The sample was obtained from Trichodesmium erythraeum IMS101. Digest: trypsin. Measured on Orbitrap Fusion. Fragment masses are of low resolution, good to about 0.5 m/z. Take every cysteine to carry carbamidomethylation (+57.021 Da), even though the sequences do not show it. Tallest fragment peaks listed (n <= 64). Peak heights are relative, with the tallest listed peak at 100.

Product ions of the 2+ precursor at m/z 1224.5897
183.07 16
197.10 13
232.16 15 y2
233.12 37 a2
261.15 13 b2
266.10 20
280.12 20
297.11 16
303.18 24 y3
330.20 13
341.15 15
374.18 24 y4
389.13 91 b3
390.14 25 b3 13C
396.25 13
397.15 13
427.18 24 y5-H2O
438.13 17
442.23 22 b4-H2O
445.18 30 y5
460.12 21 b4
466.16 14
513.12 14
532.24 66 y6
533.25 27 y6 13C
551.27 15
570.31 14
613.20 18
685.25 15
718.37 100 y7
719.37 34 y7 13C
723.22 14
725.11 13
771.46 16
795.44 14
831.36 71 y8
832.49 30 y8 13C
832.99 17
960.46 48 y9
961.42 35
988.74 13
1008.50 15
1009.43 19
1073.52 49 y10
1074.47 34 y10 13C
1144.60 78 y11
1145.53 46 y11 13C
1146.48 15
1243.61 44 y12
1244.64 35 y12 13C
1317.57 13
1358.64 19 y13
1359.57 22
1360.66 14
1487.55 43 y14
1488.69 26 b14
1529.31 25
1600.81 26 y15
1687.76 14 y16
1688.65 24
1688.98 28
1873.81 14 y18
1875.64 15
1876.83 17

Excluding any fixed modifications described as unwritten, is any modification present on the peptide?
Yes, record oxidation on M1.

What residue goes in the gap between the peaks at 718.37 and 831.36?
For a gap of 112.99, the match is leucine or isoleucine (L/I), with residue mass 113.08.

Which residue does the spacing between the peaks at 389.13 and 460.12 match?
A residue mass of 71.04, that of alanine (A), matches the observed gap of 70.99.

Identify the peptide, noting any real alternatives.
M[Oxidation]LQADGESLEDVALELWSAAAGR - very strong, 99%

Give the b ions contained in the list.
b2, b3, b4 and b14.

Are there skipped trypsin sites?
None.

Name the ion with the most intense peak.
What appears at m/z 718.37 is y7, namely the last 7 residues (WSAAAGR), charge 1+.